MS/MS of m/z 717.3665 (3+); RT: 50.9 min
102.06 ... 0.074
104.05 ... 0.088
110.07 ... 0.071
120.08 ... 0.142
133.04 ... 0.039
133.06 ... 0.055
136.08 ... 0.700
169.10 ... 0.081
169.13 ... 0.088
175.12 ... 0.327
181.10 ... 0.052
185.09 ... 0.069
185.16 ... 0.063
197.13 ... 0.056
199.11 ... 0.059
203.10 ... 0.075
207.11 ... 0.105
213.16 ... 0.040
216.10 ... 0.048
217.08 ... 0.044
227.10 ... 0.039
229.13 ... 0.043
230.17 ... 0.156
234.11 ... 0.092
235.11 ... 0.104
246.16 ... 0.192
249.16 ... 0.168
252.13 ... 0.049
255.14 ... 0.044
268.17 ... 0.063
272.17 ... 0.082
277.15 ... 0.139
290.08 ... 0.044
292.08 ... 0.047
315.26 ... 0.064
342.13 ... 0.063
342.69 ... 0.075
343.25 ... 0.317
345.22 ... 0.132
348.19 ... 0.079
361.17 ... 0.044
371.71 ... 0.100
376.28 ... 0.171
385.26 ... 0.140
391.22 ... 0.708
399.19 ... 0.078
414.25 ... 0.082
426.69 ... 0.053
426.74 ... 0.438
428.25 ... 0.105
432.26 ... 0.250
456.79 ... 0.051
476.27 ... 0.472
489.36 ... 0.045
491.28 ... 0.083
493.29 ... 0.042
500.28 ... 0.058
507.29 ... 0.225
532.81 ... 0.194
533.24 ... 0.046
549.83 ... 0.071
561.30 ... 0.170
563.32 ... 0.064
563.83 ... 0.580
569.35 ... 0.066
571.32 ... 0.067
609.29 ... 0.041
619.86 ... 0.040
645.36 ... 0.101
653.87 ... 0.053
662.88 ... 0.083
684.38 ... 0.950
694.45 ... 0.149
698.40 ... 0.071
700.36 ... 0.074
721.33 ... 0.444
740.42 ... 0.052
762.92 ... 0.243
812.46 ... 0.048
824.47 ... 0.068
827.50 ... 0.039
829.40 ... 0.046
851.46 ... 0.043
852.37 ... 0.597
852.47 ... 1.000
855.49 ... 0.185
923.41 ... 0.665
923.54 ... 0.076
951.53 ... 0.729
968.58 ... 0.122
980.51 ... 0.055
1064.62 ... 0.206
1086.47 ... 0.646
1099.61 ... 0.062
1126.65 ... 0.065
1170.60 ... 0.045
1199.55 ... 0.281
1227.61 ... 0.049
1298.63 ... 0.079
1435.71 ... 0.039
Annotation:
- 175.12: y1 +R
- 246.16: y2 +A
- 345.22: y3 +V
- 432.26: y4 +S
- 561.30: y5 +E
- 721.33: y6 +C[+57.0215]
- 361.17: y6^2+
- 852.37: y7 +M
- 426.69: y7^2+
- 923.41: y8 +A
- 1086.47: y9 +Y
- 1199.55: y10 +I
- 1298.63: y11 +V
- 343.25: b1 +[+229.1629]-I
- 569.35: b3 +PE
- 684.38: b4 +D
- 852.47: b6 +PA
- 951.53: b7 +V
- 1064.62: b8 +I
- 229.13: y2-NH3
- 315.26: a1
- 824.47: a6
- 923.54: a7
- 169.10: internal-PA
- 185.16: internal-VI-CO
- 199.11: internal-PE-CO
- 207.11: internal-YA-CO
- 213.16: internal-VI
- 217.08: internal-ES
- 227.10: internal-PE
- 235.11: internal-YA
- 249.16: internal-IY-CO
- 268.17: internal-PAV
- 277.15: internal-IY
- 290.08: internal-C[+57.0215]E
- 292.08: internal-MC[+57.0215]
- 342.13: internal-PED
- 348.19: internal-IYA
- 609.29: internal-PEDPAV
- 102.06: E immonium
- 104.05: M immonium
- 133.04: C(cam) immonium
- 136.08: Y immonium
- 230.17: whole tag
Putative peptide: [+229.1629]-IPEDPAVIYAMC[+57.0215]ESVAR
Estimated probability: 99%
Competing matches: none close
Modified residues: a TMT 6/10/11-plex tag on the N-terminus and carbamidomethylation on C12 | Theoretical neutral mass: 2149.0751 Da | Matched intensity: 60% | Bonds covered: 14 of 16 | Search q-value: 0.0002 | Observed mass: 2149.078 Da | Residues the ladder does not order: P2-E3, P5-A6

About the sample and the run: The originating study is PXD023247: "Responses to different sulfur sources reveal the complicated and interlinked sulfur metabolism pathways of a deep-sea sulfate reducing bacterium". Species: Oceanidesulfovibrio marinus. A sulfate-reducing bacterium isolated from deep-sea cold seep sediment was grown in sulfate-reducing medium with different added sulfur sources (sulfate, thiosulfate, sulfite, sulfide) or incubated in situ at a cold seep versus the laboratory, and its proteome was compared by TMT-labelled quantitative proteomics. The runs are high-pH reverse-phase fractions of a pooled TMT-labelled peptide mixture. Experimental condition: run type: fraction series; strain: CS1; material: cells. Proteins were subjected to digestion with trypsin. Which instrument and fragmentation? Q Exactive Plus and HCD.